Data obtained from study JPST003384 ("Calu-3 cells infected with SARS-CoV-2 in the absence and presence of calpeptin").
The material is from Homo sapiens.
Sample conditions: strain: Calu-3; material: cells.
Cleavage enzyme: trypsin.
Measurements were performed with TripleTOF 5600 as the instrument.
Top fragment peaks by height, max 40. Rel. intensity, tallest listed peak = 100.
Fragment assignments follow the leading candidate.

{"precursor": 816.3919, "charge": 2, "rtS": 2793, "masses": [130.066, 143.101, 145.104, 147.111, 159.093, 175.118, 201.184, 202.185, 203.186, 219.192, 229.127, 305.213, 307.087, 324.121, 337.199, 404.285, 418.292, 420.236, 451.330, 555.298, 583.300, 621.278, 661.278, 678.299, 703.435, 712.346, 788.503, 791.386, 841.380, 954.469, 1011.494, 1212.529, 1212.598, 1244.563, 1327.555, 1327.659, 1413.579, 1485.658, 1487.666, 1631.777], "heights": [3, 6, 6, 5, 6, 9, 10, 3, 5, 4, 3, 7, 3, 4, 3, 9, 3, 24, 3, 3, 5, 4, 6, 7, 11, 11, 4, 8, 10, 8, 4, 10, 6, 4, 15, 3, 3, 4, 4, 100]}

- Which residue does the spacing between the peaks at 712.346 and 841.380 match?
  The peaks are 129.034 apart, matching glutamate (E) with residue mass 129.043.

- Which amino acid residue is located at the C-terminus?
  Arginine (R)

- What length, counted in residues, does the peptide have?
  The peptide has 11 residues.

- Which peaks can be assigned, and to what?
  y_1 175.12
intact tag 305.21
y_2-NH3 307.09
y_2 324.12
b_1 420.24
a_2 555.30
b_2 583.30
y_5 621.28
y_6-NH3 661.28
y_6 678.30
b_3 712.35
y_7 791.39
b_4 841.38
b_5 954.47
b_6 1011.49
y_10 1212.53

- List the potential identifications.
  [iTRAQ8plex]-DYEEIGPSIC[Methylthio]R - 0.99

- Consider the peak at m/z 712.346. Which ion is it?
  It is b_3 at m/z 712.346: the first 3 residues (DYE), charge 1+.